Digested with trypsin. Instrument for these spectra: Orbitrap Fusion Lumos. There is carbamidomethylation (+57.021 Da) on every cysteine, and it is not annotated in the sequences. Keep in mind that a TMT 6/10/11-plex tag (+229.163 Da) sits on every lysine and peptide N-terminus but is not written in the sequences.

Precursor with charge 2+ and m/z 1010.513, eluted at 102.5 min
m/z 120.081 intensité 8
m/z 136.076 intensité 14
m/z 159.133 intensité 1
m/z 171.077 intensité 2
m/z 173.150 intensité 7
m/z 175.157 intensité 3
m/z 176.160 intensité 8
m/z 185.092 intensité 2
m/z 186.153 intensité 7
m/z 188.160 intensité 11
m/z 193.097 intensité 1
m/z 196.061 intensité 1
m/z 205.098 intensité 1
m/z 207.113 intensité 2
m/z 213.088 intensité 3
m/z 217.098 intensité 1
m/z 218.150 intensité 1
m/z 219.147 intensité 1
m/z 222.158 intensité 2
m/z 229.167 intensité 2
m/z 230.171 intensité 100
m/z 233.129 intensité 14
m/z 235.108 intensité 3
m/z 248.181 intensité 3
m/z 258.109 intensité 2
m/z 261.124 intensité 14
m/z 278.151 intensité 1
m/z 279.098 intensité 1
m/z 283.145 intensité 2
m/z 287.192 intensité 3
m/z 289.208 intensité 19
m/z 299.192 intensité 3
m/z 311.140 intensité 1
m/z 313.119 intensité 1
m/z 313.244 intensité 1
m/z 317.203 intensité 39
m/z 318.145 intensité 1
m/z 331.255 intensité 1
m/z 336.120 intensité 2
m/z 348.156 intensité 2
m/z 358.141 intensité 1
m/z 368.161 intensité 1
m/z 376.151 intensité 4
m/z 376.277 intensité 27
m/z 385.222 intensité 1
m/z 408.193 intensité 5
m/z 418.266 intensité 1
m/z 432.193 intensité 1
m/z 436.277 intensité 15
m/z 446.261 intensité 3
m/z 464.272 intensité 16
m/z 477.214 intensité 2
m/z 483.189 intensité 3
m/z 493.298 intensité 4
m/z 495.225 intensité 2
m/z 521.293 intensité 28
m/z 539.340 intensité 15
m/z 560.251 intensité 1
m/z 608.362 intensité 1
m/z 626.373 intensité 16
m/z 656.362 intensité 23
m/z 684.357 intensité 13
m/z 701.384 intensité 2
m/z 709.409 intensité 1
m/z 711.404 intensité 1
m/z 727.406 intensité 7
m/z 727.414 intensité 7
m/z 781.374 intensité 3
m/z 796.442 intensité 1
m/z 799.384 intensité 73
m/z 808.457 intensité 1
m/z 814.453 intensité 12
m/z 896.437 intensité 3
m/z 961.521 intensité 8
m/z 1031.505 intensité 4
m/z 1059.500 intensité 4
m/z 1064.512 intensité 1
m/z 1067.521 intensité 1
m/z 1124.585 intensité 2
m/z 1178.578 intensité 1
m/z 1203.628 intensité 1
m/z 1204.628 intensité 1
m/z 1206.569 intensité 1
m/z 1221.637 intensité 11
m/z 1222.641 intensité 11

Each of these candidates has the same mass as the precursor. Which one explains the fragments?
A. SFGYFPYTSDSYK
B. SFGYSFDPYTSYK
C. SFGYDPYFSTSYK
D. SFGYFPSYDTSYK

C
Matches among the b and y ions: 7 for A, 8 for B, 16 for C and 9 for D.

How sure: high, 99%
Assigned peaks: 120.081 -> F immonium, 136.076 -> Y immonium, 185.092 -> internal-DP-28, 205.098 -> internal-FG, 207.113 -> internal-FS-28, 213.088 -> internal-DP, 217.098 -> internal-FS-18, 230.171 -> tag ion, 233.129 -> internal-PY-28, 235.108 -> internal-FS, 261.124 -> internal-PY, 279.098 -> internal-YD, 283.145 -> internal-YF-28, 289.208 -> a1, 311.140 -> internal-YF, 317.203 -> b1, 336.120 -> internal-GYD, 368.161 -> internal-FGY, 376.151 -> internal-YDP, 376.277 -> y1, 408.193 -> internal-PYF, 436.277 -> a2, 446.261 -> b2-18, 464.272 -> b2, 483.189 -> internal-FGYD, 493.298 -> a3, 495.225 -> internal-PYFS, 521.293 -> b3, 539.340 -> y2, 608.362 -> y3-18, 626.373 -> y3, 656.362 -> a4, 684.357 -> b4, 709.409 -> y4-18, 727.414 -> y4, 781.374 -> b5-18, 796.442 -> y5-18, 799.384 -> b5, 814.453 -> y5, 896.437 -> b6, 961.521 -> y6, 1031.505 -> a7, 1059.500 -> b7, 1124.585 -> y7, 1178.578 -> a8, 1203.628 -> y8-18, 1204.628 -> y8-18 iso1, 1206.569 -> b8, 1221.637 -> y8, 1222.641 -> y8 iso1